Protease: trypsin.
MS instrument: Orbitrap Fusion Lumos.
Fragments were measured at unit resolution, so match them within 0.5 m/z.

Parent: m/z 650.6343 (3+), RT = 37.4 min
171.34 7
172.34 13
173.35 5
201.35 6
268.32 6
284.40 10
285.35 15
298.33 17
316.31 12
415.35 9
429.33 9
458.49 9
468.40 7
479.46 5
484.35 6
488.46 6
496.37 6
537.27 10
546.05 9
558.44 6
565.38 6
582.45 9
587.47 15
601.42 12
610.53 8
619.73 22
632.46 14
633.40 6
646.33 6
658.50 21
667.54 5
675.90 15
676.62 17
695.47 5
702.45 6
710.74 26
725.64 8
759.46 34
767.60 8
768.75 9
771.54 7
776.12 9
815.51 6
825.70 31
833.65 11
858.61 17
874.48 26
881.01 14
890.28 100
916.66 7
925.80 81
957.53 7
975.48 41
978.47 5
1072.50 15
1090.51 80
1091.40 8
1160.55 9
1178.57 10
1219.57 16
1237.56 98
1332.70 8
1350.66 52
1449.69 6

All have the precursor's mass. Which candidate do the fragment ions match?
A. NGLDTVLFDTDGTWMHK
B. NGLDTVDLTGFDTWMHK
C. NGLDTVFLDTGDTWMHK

The answer is A.

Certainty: 90%
Assigned peaks: 268.32: b3-NH3; 284.40: y2; 285.35: b3; 415.35: y3; 546.05: y9++; 582.45: b6-H2O; 587.47: b11-H2O++; 601.42: y4; 610.53: y10-H2O++; 619.73: y10++; 695.47: b7-H2O; 702.45: y5; 725.64: y12++; 759.46: y6; 768.75: b14++; 776.12: y13++; 833.65: y14++; 874.48: y7; 881.01: y15-H2O++; 890.28: y15++; 975.48: y8; 1072.50: y9-H2O; 1090.51: y9; 1091.40: y9 iso1; 1219.57: y10-H2O; 1237.56: y10; 1332.70: y11-H2O or b13-NH3; 1350.66: y11; 1449.69: y12